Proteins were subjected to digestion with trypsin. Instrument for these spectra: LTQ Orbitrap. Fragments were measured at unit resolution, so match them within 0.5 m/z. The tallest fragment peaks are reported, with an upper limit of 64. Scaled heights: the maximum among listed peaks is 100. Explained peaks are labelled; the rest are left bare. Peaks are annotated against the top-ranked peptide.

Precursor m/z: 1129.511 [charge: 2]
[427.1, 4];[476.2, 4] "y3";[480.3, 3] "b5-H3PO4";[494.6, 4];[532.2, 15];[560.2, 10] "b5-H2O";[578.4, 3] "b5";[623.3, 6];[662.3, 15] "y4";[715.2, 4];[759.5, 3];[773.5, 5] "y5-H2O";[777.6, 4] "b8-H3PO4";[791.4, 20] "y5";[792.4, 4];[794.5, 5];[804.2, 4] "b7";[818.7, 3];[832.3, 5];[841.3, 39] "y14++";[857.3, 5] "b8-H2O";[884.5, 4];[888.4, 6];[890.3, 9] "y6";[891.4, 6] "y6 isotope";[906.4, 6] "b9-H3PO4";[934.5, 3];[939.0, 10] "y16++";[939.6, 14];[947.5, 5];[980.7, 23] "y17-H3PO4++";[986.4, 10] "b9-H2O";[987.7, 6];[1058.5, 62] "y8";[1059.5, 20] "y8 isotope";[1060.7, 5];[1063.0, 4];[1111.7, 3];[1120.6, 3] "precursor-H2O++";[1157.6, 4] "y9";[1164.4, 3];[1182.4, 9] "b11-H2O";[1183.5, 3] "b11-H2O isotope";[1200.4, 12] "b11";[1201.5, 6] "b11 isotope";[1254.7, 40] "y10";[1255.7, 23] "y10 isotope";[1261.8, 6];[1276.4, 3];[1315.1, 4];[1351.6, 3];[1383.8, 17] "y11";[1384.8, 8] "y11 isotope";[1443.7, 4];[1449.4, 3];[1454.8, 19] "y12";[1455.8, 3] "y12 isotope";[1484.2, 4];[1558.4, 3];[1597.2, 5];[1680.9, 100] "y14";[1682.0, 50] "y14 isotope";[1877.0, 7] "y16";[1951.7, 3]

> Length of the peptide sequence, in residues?
Peptide length = 19 residues.

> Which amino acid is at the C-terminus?
The residue is arginine (R).

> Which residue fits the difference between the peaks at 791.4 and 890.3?
Difference 98.9, in line with valine (V) (residue mass 99.1).

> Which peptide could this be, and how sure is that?
EAT[Phospho]PVPEAEPVPAVEWWDR
Assignment confidence: 99%

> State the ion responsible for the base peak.
The signal at m/z 1680.9 is annotated y14: the last 14 residues (PEAEPVPAVEWWDR), charge 1+.